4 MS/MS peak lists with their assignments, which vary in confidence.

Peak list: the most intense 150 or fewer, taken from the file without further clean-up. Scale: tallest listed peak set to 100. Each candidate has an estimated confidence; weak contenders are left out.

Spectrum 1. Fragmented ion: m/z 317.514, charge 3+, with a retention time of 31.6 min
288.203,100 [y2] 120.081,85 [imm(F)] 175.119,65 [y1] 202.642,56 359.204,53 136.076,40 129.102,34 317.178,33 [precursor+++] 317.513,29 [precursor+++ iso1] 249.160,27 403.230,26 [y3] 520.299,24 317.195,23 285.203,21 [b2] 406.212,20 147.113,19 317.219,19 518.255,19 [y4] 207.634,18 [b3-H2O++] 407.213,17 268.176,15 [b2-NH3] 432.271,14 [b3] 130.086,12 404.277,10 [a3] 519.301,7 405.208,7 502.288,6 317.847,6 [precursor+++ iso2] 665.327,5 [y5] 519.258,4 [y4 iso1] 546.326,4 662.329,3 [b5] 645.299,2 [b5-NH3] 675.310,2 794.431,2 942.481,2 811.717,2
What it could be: {"RKFDDIR isolated at M+1": 0.99}
Matched intensity: 55%; Taxon: Homo sapiens

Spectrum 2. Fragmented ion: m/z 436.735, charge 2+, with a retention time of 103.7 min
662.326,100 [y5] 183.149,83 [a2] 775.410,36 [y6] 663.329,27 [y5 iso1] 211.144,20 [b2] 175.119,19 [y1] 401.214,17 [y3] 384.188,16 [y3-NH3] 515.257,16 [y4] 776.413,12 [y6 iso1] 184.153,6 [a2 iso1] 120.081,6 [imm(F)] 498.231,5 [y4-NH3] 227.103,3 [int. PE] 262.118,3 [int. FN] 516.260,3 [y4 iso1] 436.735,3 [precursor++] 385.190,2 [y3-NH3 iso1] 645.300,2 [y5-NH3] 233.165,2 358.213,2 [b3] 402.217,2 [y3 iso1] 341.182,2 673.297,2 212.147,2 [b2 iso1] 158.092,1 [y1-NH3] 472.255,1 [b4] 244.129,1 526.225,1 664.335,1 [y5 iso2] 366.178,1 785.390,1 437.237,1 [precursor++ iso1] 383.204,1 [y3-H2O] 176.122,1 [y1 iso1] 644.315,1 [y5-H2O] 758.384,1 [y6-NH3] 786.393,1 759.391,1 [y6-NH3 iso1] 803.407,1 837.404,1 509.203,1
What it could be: {"PIFNPER": 0.99}
Matched intensity: 97%; Taxon: Homo sapiens

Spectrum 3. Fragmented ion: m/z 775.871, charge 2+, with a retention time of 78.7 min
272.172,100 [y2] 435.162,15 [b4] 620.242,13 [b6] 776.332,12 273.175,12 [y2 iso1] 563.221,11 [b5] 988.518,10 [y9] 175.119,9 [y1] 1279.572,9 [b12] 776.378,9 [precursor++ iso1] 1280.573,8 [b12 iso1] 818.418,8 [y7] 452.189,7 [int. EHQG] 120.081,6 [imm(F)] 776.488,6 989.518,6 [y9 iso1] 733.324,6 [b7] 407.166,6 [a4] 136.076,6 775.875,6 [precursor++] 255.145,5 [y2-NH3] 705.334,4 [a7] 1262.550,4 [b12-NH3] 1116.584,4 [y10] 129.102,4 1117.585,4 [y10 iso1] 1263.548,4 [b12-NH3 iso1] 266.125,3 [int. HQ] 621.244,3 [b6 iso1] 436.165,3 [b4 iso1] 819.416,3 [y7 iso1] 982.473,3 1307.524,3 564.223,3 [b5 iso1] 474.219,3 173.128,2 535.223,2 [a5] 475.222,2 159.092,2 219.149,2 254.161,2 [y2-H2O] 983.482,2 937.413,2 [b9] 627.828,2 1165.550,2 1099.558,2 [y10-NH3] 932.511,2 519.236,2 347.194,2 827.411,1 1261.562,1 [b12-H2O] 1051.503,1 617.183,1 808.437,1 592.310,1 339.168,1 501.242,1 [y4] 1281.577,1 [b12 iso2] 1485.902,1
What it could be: {"AN[Ammonia-loss]EHQGIGFLNDPR": 0.65, "ANEHQ[Ammonia-loss]GIGFLNDPR": 0.05}
Too few site-determining ions to place the modification firmly.

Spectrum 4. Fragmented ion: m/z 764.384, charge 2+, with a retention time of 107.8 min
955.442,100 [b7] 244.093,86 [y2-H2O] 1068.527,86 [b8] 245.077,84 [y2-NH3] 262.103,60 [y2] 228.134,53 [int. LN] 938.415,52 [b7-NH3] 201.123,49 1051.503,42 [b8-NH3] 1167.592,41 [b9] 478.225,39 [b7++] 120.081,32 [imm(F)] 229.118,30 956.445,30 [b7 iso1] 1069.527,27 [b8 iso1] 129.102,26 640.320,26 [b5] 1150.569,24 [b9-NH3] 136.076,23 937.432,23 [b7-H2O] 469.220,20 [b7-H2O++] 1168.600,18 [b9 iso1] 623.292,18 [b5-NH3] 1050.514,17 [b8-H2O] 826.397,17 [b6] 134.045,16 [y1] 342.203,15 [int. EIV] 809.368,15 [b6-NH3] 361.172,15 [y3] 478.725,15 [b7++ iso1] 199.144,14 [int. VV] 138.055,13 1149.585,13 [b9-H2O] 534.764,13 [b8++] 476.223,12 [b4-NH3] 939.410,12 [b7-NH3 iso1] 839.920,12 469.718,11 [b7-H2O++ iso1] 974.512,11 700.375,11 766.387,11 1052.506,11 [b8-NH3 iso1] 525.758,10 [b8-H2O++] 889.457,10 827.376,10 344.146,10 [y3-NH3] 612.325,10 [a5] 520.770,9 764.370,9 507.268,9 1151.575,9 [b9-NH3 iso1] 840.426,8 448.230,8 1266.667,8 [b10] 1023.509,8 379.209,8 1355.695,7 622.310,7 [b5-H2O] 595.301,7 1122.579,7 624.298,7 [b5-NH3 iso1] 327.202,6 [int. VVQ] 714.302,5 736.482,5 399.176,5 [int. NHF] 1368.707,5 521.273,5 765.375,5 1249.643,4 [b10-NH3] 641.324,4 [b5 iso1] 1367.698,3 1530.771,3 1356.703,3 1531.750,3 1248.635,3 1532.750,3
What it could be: {"QLNHFWEIVVQD": 0.98}
Matched intensity: 78%; Taxon: Homo sapiens

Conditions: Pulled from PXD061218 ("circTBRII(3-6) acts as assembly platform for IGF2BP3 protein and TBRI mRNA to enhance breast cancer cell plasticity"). Organism of origin: Homo sapiens. Conditions of this sample: strain: MDA-MB-231; material: cell lysate; extract: RNA pull-down with biotinylated antisense probe, on-bead tryptic digest. Digested with trypsin. MS2 spectra: HCD, acquired on Orbitrap Exploris 480.